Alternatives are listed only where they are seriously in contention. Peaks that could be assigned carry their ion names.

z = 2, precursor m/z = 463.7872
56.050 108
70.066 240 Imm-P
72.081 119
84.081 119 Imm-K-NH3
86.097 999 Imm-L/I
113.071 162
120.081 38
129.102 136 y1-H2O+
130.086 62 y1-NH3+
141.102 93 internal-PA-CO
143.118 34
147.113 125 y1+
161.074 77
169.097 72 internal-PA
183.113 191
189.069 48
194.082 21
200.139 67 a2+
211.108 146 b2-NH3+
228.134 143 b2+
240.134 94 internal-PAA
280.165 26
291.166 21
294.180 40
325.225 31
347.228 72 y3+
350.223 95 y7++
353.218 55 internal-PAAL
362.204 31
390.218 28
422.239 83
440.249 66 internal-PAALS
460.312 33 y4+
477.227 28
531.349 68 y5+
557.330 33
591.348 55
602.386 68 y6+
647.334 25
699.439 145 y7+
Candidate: LNPAALSIK
How sure: confident, 99%
Other candidates: none in contention
Modified residues: none; Elemental formula: C42H75N11O12; Matched intensity: 71%; Backbone bonds with an ion: 6 of 8; From protein: UvrABC system protein A (uvrA, A0ABN9YX64); Protein positions: 422-430; Taxon: Fructobacillus tropaeoli; Neutral mass: 925.560 Da; Residues the ladder does not order: L1-N2, S7-I8
Probable second peptide in the scan: KTDLVIAGIDAGSK, charge 3, m/z 463.26; its peaks: y3+ 291.166, y4+ 362.204, y5+ 477.227, b5+ 557.330, y7+ 647.334

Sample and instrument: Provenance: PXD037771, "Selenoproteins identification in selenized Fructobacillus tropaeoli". This one is from Fructobacillus tropaeoli. Conditions of this sample: strain: CRL 2034; material: cell-free extract; medium: MRSf; time: 24 h growth; extract: size-exclusion chromatography selenium peak fraction, trypsin digest. The protease here was trypsin. Acquisition: HCD on Q Exactive HF.